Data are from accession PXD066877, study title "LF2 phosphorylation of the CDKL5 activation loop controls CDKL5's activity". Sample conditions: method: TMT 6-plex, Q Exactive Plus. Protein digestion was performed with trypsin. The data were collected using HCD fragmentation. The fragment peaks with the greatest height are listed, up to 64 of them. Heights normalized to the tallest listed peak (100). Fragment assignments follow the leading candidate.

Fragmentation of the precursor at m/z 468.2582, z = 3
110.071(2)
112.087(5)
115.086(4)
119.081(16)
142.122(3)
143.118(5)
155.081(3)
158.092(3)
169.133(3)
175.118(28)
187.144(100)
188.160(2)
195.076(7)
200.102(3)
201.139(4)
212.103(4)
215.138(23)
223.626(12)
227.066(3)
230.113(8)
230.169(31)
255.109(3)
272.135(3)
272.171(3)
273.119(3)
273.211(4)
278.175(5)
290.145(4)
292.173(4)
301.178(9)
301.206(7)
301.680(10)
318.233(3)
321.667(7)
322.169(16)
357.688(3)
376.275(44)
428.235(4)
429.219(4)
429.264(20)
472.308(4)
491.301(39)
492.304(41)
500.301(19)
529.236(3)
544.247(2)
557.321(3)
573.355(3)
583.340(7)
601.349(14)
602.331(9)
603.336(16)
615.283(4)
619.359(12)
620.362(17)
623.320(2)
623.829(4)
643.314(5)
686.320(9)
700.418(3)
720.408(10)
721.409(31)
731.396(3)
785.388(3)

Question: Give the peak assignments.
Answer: 230.169 is tag ion, 175.118 is y1, 429.264 is b2, 500.301 is b3, 601.349 is b4, 223.626 is y3++, 686.320 is y6-NH3, 583.340 is b4-H2O, 301.206 is b1, 112.087 is imm(R-NH3), 615.283 is y5-NH3, 428.235 is y3-H2O, 472.308 is a3, 273.211 is a1, 429.219 is y3-NH3, 290.145 is y2, 272.135 is y2-H2O, 700.418 is b5, 158.092 is y1-NH3, 273.119 is y2-NH3, 785.388 is y7-NH3, 573.355 is a4, 544.247 is y4-NH3

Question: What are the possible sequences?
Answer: (tmt)-AQATVAADRDR, 0.99

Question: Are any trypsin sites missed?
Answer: The count is 1, after R9.